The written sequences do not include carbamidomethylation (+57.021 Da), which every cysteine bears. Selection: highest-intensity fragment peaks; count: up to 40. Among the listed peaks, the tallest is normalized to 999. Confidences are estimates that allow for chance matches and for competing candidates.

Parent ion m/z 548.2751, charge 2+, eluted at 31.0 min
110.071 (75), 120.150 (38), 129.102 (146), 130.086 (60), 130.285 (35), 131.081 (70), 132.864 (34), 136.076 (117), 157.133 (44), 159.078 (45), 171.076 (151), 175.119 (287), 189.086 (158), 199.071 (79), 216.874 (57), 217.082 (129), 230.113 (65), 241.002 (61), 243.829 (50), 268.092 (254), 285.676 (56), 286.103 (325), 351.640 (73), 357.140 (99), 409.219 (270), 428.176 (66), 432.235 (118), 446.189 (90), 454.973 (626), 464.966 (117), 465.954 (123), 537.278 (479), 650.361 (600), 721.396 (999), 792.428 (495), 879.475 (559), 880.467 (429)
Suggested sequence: N[+0.9840]TSAAIQAYR, very high, 99%
Modified residues: deamidation on N1 | Calculated monoisotopic mass: 1094.5356 Da | Precursor mass error: +0.0 ppm | From protein: Cell division cycle protein 23 homolog (CDC23, Q9UJX2) | Residues: 380-389 | Observed mass: 1094.536 Da | Order taken from the database: N1-T2, A8-Y9
Peak annotations: 136.08 is Y immonium, 175.12 is y1, 189.09 is a2, 199.07 is b2-H2O, 217.08 is b2, 230.11 is internal-SAA, 286.10 is b3-H2O, 357.14 is b4-H2O, 409.22 is y3, 428.18 is b5-H2O, 446.19 is b5, 537.28 is y4, 650.36 is y5, 721.40 is y6, 792.43 is y7, 879.48 is y8

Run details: Species sampled: Homo sapiens. The digesting enzyme was trypsin. Fragmented by HCD.